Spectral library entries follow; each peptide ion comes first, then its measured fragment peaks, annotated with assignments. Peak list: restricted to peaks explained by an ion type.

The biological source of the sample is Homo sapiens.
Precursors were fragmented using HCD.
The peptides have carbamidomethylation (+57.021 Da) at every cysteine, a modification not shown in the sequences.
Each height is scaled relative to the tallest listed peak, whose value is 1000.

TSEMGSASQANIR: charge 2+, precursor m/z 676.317
101.07 <58>(imm(Q))  102.06 <225>(imm(E))  104.05 <56>(imm(M))
161.09 <150>(a2)  171.08 <295>(b2-H2O)  175.12 <147>(y1)
189.07 <21>(int. MG)  189.09 <233>(b2)  199.07 <47>(int. SE-H2O)
217.08 <79>(int. SE)  233.10 <44>(int. EM-CO)  261.09 <43>(int. EM)
288.20 <51>(y2)  300.12 <454>(b3-H2O)  318.13 <292>(b3)
385.22 <20>(y3-NH3)  402.24 <51>(y3)  488.18 <36>(b5-H2O)
601.34 <123>(y5)  688.37 <375>(y6)  759.41 <318>(y7)
846.44 <279>(y8)  903.46 <1000>(y9)  1016.50 <26>(y10-H2O)
1034.51 <409>(y10)  1163.55 <107>(y11)
Probability: 0.99

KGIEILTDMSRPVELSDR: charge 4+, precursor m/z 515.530
143.12 <84>(int. GI-CO)  158.09 <38>(y1-NH3)  171.11 <59>(int. GI)
175.12 <292>(y1)  187.15 <38>(int. LT-CO)  189.09 <40>(int. TD-CO)
197.13 <41>(int. PV)  215.14 <75>(int. LT)  217.08 <75>(int. TD)
219.08 <41>(int. MS)  299.21 <54>(b3)  300.16 <84>(int. GIE)
377.18 <139>(y3)  410.24 <83>(b4-H2O)  411.23 <39>(b4-NH3)
428.26 <185>(b4)  486.27 <47>(y8^2+)  490.27 <153>(y4)
511.03 <51>(p-H2O^4+)  511.28 <48>(p-NH3^4+)  511.53 <68>(p-NH3^4+ isotope)
513.34 <141>(a5)  523.33 <108>(b5-H2O)  529.79 <535>(y9^2+)
541.34 <853>(b5)  595.31 <815>(y10^2+)  619.31 <54>(y5)
626.43 <56>(a6)  644.30 <56>(y11-NH3^2+)  652.82 <877>(y11^2+)
654.42 <293>(b6)  694.34 <125>(y12-H2O^2+)  703.35 <1000>(y12^2+)
750.88 <136>(y13-H2O^2+)  759.89 <70>(y13^2+)  807.42 <44>(y14-H2O^2+)
815.43 <190>(y7)  870.50 <79>(b8)
Probability: 0.99

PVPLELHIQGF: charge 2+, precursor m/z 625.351
120.08 <11>(imm(F))  166.09 <17>(y1)  169.13 <632>(a2)
183.15 <24>(int. PL-CO)  197.13 <465>(b2)  211.15 <14>(int. PL)
223.11 <24>(y2)  340.19 <13>(int. PLE)  351.17 <27>(y3)
514.30 <21>(b9^2+)  518.78 <45>(y9-NH3^2+)  527.29 <967>(y9^2+)
542.81 <21>(b10^2+)  601.31 <51>(y5)  616.84 <12>(p-NH3^2+)
703.41 <135>(int. PLELHI)  714.39 <26>(y6)  843.44 <61>(y7)
956.52 <49>(y8)  1053.57 <1000>(y9)
Probability: 0.99